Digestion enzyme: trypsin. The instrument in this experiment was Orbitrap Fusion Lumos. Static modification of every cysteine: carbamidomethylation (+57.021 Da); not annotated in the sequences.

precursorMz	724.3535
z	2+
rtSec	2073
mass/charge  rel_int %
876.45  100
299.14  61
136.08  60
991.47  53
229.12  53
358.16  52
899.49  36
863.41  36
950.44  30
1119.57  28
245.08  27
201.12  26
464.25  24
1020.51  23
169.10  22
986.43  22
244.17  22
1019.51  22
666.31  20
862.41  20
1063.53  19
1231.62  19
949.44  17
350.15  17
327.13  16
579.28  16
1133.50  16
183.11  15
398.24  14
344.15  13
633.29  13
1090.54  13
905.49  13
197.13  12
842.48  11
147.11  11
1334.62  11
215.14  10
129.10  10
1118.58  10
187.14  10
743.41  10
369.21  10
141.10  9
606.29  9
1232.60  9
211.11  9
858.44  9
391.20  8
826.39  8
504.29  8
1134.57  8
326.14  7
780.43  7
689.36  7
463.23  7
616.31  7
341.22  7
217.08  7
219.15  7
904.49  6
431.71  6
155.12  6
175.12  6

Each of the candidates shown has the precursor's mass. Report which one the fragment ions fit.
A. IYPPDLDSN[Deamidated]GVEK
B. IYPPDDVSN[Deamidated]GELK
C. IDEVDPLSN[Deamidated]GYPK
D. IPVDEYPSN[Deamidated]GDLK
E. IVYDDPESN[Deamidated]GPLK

C, that is, IDEVDPLSN[Deamidated]GYPK.

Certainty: near certain, 99%
Annotated peaks: 876.45 [y8]; 136.08 [imm. Y]; 991.47 [y9]; 229.12 [b2]; 358.16 [b3]; 201.12 [a2]; 464.25 [y4]; 244.17 [y2]; 666.31 [y6]; 579.28 [y5]; 344.15 [int DEV]; 633.29 [int PLSN[Deamidated]GY]; 1090.54 [y10]; 147.11 [y1]; 1334.62 [y12]; 129.10 [y1-H2O]; 211.11 [b2-H2O]; 858.44 [y8-H2O]; 326.14 [int DEV-H2O]